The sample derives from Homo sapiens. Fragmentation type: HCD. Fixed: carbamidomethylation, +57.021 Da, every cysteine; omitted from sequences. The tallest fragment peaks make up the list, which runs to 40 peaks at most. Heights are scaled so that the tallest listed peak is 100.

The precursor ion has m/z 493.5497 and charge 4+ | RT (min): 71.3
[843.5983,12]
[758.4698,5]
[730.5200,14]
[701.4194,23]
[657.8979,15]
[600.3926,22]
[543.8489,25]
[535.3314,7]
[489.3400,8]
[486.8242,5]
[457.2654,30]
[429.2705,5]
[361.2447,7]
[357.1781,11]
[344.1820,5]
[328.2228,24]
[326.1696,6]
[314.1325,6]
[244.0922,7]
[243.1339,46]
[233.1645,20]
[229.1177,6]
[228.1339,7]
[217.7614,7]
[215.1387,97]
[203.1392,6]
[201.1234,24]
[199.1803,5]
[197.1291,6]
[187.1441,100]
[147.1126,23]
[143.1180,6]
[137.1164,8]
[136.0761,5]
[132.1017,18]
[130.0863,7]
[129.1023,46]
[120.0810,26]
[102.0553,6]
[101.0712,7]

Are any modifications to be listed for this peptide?
No, there is none to report.

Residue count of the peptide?
17 residues.

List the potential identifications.
- TLLEISDLNELLKKTLK, 0.99

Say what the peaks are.
102.0553 = immonium E; 129.1023 = y_1-H2O+; 130.0863 = y_1-NH3+; 147.1126 = y_1+; 187.1441 = a_2+; 197.1291 = b_2-H2O+; 201.1234 = int(IS); 215.1387 = b_2+; 228.1339 = int(LN); 229.1177 = int(DL); 243.1339 = int(LE); 244.0922 = int(NE); 328.2228 = b_3+; 357.1781 = int(LNE); 361.2447 = y_3+; 429.2705 = a_4+; 457.2654 = b_4+; 486.8242 = y_8++; 489.3400 = y_4+; 535.3314 = y_9-NH3++; 543.8489 = y_9++; 600.3926 = y_10++; 657.8979 = y_11++; 701.4194 = y_12++; 730.5200 = y_6+; 843.5983 = y_7+